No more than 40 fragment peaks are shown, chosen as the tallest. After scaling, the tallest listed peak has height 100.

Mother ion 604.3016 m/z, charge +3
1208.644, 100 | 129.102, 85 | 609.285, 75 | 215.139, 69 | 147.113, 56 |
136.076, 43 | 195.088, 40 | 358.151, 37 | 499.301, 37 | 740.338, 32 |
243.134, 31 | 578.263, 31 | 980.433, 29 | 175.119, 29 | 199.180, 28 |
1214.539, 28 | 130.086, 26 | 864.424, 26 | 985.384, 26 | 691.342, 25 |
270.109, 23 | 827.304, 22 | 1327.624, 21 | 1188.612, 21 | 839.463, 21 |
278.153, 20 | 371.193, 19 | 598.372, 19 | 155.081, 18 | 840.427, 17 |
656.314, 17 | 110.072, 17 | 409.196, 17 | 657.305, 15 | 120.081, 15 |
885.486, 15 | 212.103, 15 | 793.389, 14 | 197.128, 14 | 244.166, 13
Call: LEQLLNM[Oxidation]DTKPYSDK, probability 90%
Chemical formula: C78H127N19O28S | Theoretical neutral mass: 1809.8819 Da | Error: +0.6 ppm | Intensity explained: 39% | Bond coverage: 6 of 14 | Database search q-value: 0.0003 | From protein: Glutamine synthetase (LOC100842712, I1J2T4) | Taxon: Brachypodium distachyon | Precursor neutral mass: 1809.883 Da | Residues whose order the peaks leave open: L1-E2, N6-K10, P11-D14
Fragment assignments: 147.113 y1, 609.285 y5, 1214.539 y10, 1327.624 y11, 243.134 b2, 371.193 b3, 129.102 y1-H2O, 130.086 y1-NH3, 840.427 b7-H2O, 215.139 a2, 136.076 immonium Y

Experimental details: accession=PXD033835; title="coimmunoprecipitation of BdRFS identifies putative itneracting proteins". Organism: Brachypodium distachyon. Conditions of this sample: material: leaf; health: healthy; extract: co-immunoprecipitation eluate, in-gel trypsin digest. Digestion enzyme: trypsin. Acquisition was done on Q Exactive HF. The software merged each recognised isotope cluster into one peak at charge 1.